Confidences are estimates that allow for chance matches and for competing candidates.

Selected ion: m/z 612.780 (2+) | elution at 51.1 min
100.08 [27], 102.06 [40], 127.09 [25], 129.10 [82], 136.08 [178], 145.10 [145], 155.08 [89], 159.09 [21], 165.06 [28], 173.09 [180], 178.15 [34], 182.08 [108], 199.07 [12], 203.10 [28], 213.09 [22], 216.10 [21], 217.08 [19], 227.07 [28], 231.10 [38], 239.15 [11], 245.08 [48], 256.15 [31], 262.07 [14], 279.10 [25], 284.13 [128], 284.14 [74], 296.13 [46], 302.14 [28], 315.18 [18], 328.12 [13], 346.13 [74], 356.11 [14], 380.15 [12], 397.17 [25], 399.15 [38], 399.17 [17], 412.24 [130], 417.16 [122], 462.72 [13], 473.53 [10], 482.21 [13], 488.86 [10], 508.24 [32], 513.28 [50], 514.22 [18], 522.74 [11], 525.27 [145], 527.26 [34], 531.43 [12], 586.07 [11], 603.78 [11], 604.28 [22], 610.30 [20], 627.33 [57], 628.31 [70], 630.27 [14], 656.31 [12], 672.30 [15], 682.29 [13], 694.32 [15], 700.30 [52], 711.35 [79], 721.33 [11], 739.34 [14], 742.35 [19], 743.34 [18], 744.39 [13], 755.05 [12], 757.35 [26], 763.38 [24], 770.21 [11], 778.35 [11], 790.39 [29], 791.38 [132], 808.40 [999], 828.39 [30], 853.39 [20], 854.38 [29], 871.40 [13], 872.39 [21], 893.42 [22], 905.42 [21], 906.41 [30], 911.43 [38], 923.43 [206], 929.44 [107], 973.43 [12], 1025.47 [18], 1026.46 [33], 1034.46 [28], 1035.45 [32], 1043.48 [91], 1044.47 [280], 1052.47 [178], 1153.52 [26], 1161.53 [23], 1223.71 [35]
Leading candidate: ATEDPWKTNY 99%
Modified residues: none; Chemical formula: C55H77N13O19; Calculated monoisotopic mass: 1223.5459 Da; Explained intensity: 80%; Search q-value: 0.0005; Organism: Homo sapiens
Interpreted peaks: imm. E 102.06, imm. Y 136.08, a2+ 145.10, b2-H2O+ 155.08, imm. W 159.09, b2+ 173.09, y1+ 182.08, int(TE-CO) 203.10, int(DP) 213.09, int(TN) 216.10, int(ED-CO) 217.08, int(ED-H2O) 227.07, int(TE) 231.10, int(ED) 245.08, int(PW-CO) 256.15, y2-NH3+ 279.10, b3-H2O+ 284.13, int(PW) 284.14, y2+ 296.13, b3+ 302.14, int(WK) 315.18, int(TED-H2O) 328.12, int(TED) 346.13, y3-NH3+ 380.15, y3+ 397.17, b4-H2O+ 399.15, int(DPW) 399.17, int(PWK) 412.24, b4+ 417.16, y4-NH3+ 508.24, int(PWKT) 513.28, b5+ 514.22, y4+ 525.27, int(DPWK) 527.26, prec-H2O++ 603.78, int(PWKTN) 627.33, a6+ 672.30, b6-H2O+ 682.29, y5-NH3+ 694.32, b6+ 700.30, y5+ 711.35, y6-H2O+ 790.39, y6-NH3+ 791.38, y6+ 808.40, b7+ 828.39, y7-H2O+ 905.42, y7-NH3+ 906.41, b8-H2O+ 911.43, y7+ 923.43, b8+ 929.44, b9-H2O+ 1025.47, b9-NH3+ 1026.46, y8-H2O+ 1034.46, y8-NH3+ 1035.45, b9+ 1043.48, y8+ 1052.47, y9+ 1153.52

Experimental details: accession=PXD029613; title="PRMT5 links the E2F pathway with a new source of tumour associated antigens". Sampled organism(s): Homo sapiens. Conditions of this sample: strain: HCT116; material: colon cancer cells. The experiment did not involve protease digestion of the sample. Spectrometer: Orbitrap Fusion Lumos.